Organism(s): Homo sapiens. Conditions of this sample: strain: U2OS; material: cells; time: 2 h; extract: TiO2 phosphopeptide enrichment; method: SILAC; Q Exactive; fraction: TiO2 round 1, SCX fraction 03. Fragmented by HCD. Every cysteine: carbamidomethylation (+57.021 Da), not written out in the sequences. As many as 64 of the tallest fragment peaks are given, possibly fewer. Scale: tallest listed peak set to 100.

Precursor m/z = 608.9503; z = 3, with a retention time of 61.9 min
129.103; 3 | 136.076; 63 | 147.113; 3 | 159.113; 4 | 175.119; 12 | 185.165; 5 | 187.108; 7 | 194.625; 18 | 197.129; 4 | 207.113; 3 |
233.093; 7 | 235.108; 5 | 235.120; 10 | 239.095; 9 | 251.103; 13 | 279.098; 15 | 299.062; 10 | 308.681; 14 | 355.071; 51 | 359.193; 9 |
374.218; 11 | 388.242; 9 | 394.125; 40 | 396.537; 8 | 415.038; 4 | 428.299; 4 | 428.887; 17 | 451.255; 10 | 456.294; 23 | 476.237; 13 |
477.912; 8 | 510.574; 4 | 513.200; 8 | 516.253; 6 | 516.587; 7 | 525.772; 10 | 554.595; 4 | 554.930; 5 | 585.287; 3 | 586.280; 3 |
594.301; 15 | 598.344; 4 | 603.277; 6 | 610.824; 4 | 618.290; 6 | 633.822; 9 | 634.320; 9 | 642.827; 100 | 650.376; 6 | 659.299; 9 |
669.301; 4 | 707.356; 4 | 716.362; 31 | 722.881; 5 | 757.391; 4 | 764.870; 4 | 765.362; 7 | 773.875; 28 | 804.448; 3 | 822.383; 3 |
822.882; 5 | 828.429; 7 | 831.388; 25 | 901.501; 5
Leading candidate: YDDFPHVGYDLDGRR (confident)
Calculated mass: 1823.8227 Da
Intensity explained: 66%
Bonds covered: 10 of 14
Taxon: Homo sapiens
Stretches of unproven order: G8-D10, L11-D12, G13-R14
Ion assignments: 136.08 (imm. Y), 175.12 (y(1)), 194.63 (y(3)²⁺), 235.12 (internal PH), 251.10 (a(2)), 279.10 (b(2)), 308.68 (y(5)²⁺), 388.24 (y(3)), 394.13 (b(3)), 476.24 (y(8)²⁺), 477.91 (y(12)³⁺), 516.25 (y(13)³⁺), 516.59 (y(13)³⁺ iso1), 525.77 (y(9)²⁺), 554.60 (y(14)³⁺), 554.93 (y(14)³⁺ iso1), 594.30 (y(10)²⁺), 598.34 (y(5)-H2O), 603.28 (precursor-NH3³⁺), 633.82 (y(11)-H2O²⁺), 634.32 (y(11)-NH3²⁺), 642.83 (y(11)²⁺), 669.30 (internal PHVGYD), 707.36 (y(12)-H2O²⁺), 716.36 (y(12)²⁺), 764.87 (y(13)-H2O²⁺), 765.36 (y(13)-NH3²⁺), 773.88 (y(13)²⁺), 822.38 (y(14)-H2O²⁺), 822.88 (y(14)-NH3²⁺), 831.39 (y(14)²⁺)